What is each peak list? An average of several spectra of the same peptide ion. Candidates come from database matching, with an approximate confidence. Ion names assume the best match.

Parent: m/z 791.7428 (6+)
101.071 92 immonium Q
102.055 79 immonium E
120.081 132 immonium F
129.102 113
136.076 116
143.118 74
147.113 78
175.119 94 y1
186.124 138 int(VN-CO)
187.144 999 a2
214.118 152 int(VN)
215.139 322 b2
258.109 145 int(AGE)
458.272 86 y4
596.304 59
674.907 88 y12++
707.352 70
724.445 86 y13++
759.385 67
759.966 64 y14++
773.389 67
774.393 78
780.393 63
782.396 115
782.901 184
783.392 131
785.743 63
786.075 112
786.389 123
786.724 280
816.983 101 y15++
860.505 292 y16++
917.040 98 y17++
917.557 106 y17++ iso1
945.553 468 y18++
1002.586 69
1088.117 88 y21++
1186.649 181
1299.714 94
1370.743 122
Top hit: TIAGEIGSSTM[Oxidation]PHKVNPIDFENSEGN[Deamidated]LGLSNAVLQHLASKLPVSR [50%]; or TIAGEIGSSTM[Oxidation]PHKVNPIDFEN[Deamidated]SEGNLGLSNAVLQHLASKLPVSR [20%]; or TIAGEIGSSTM[Oxidation]PHKVN[Deamidated]PIDFENSEGNLGLSNAVLQHLASKLPVSR [15%]
The site of the modification is ambiguous.

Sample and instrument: Taxon: Escherichia coli. Acquired with HCD fragmentation.